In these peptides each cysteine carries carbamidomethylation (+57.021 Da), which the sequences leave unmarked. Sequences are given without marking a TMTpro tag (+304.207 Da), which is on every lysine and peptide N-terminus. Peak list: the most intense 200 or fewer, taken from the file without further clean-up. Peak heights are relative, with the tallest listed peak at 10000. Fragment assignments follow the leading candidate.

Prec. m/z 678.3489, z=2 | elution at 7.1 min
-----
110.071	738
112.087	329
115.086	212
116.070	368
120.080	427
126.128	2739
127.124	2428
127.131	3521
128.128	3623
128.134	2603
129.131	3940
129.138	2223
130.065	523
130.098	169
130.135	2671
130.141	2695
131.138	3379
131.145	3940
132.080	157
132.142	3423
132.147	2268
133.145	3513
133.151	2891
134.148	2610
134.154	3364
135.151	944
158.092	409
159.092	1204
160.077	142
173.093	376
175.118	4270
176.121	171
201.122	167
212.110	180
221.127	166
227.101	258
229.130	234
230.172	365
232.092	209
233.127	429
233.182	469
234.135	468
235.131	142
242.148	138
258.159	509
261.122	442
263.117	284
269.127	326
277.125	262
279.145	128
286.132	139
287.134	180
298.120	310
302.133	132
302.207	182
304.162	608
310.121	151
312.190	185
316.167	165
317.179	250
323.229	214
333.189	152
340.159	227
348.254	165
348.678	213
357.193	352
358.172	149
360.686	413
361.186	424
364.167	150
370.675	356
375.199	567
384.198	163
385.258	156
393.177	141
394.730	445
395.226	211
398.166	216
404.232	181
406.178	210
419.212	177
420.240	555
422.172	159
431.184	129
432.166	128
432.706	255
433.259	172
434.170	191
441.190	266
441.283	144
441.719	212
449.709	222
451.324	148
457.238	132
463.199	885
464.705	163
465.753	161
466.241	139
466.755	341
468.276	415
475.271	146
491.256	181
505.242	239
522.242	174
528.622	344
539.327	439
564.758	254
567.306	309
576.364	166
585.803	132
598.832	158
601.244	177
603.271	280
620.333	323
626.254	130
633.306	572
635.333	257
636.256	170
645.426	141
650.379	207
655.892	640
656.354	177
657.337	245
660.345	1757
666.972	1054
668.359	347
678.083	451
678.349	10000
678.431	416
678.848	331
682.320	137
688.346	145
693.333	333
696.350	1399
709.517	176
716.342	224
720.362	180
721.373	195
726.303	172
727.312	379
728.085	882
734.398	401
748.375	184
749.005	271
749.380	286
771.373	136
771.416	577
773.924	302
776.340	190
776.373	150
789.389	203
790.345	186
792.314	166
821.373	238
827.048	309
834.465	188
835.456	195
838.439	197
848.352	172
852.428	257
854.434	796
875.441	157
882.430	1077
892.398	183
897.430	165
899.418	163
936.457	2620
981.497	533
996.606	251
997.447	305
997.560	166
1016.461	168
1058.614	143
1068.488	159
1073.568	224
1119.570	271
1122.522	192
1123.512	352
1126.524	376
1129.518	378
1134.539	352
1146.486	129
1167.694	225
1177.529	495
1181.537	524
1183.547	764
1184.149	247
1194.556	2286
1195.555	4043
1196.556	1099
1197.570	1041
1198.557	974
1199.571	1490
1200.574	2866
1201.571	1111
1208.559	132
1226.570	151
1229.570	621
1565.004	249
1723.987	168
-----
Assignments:
mz,ion
175.118,y1
304.162,y2
375.199,y3
660.345,y5
789.389,y6
936.457,y7
420.240,b1
567.306,b2
696.350,b3
882.430,b4
981.497,b5
158.092,y1-NH3
287.134,y2-NH3
357.193,y3-H2O
358.172,y3-NH3
457.238,y4-NH3
771.373,y6-H2O
668.359,a3
854.434,a4
678.349,p²⁺
463.199,FEW internal
112.087,R-NH3 immonium
120.080,F immonium
159.092,W immonium
126.128,reporter ion
127.124,reporter ion
127.131,reporter ion
128.128,reporter ion
128.134,reporter ion
129.131,reporter ion
129.138,reporter ion
130.135,reporter ion
130.141,reporter ion
131.138,reporter ion
131.145,reporter ion
132.142,reporter ion
132.147,reporter ion
133.145,reporter ion
133.151,reporter ion
134.148,reporter ion
134.154,reporter ion
135.151,reporter ion
176.121,y1 iso1
678.848,p²⁺ iso1
Best match: N(+0.98)FEWVAER 99%
Modifications: deamidation on N1
Formula: C56[13C]7H91N13[15N]2O18
Theoretical neutral mass: 1354.6842 Da
From protein: Bifunctional phosphoribosylaminoimidazole carboxylase/phosphoribosylaminoimidazole succinocarboxamide synthetase (PAICS, P22234)
Position in protein: 248-255
Organism: Homo sapiens
Precursor neutral mass: 1354.683 Da
Stretches of unproven order: none

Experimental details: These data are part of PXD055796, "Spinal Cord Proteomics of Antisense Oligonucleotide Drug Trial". Species: Homo sapiens. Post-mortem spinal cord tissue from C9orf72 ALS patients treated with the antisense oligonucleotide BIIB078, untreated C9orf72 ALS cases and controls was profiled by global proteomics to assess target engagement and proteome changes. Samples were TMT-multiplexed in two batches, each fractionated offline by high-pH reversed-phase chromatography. Sample conditions: run type: fraction series; material: spinal cord tissue; extract: high-pH reversed-phase peptide fraction; fraction: 55. Proteolytic enzyme: trypsin. The instrument in this experiment was Orbitrap Astral; ions were fragmented by HCD.